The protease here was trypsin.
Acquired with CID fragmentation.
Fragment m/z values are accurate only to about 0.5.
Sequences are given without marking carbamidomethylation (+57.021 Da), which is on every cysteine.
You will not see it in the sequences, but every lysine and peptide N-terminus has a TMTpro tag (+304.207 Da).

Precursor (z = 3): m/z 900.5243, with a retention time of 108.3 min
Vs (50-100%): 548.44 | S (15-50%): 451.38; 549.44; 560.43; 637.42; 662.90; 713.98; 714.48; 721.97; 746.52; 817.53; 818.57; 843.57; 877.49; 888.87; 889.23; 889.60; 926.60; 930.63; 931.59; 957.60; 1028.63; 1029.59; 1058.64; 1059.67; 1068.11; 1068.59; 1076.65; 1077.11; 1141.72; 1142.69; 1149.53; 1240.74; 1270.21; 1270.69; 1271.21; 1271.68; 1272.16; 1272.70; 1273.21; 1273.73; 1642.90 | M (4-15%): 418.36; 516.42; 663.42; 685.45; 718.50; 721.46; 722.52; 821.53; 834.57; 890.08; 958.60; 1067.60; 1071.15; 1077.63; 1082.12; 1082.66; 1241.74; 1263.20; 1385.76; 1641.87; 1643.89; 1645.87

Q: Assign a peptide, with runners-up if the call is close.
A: AALWALQGGTSVVIANGTHPK - 99%

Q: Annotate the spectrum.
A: y1 (451.38), y2 (548.44), y2 isotope (549.44), b3 (560.43), b10^2+ (637.42), y3 (685.45), y11^2+ (713.98), a4 (718.50), b12-H2O^2+ (721.46), b4 (746.52), b5 (817.53), b5 isotope (818.57), y14^2+ (821.53), y5 (843.57), b6 (930.63), b6 isotope (931.59), y6 (957.60), y6 isotope (958.60), y7 (1028.63), y7 isotope (1029.59), b7 (1058.64), b7 isotope (1059.67), b19-H2O^2+ (1067.60), b19^2+ (1076.65), y8 (1141.72), y8 isotope (1142.69), y9 (1240.74), y9 isotope (1241.74), b10 (1273.73), y14 (1641.87), y14 isotope (1642.90)

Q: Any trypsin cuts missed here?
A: No missed cleavages.

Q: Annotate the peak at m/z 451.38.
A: Ion: y1. m/z: 451.38. Corresponds to the last residue (K), charge 1+.